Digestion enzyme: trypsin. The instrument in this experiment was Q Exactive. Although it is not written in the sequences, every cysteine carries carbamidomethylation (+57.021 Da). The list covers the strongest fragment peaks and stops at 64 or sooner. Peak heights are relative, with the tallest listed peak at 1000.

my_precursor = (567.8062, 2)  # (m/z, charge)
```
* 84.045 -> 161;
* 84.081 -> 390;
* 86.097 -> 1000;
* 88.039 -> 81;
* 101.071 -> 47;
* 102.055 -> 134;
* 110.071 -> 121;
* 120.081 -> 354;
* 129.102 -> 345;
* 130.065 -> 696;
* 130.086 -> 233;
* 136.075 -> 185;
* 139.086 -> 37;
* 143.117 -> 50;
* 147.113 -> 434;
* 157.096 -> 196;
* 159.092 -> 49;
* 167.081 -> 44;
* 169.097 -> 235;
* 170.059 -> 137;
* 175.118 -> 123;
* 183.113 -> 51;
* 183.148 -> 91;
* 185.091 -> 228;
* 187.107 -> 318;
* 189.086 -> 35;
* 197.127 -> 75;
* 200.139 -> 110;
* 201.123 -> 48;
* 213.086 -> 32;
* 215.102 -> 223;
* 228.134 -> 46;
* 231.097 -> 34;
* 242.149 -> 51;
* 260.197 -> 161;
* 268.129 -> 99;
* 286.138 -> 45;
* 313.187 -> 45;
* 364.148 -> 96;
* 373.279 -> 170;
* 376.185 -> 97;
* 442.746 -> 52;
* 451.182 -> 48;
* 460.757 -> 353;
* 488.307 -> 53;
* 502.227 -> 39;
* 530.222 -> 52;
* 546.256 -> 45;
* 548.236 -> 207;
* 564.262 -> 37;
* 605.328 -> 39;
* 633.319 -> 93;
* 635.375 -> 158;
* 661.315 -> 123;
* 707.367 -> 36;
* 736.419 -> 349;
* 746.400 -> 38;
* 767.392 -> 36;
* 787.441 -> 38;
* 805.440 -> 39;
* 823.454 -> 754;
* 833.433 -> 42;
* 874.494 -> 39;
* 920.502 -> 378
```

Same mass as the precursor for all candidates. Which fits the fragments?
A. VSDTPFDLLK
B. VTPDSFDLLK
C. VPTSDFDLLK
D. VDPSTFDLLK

Option D: VDPSTFDLLK. b and y ions with a match: 6 for A, 6 for B, 6 for C and 10 for D.

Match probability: 0.99
Marked peaks: 84.081 is immonium K-17, 86.097 is immonium L/I, 88.039 is immonium D, 120.081 is immonium F, 129.102 is y1-18, 130.086 is y1-17, 147.113 is y1, 157.096 is internal-PS-28, 167.081 is internal-PS-18, 185.091 is internal-PS, 187.107 is a2, 189.086 is internal-ST, 213.086 is internal-DP, 215.102 is b2, 260.197 is y2, 268.129 is internal-PST-18, 286.138 is internal-PST, 364.148 is internal-TFD, 373.279 is y3, 376.185 is internal-FDL, 451.182 is internal-STFD, 460.757 is y8(2+), 488.307 is y4, 548.236 is internal-PSTFD, 635.375 is y5, 661.315 is internal-PSTFDL, 736.419 is y6, 805.440 is y7-18, 823.454 is y7, 920.502 is y8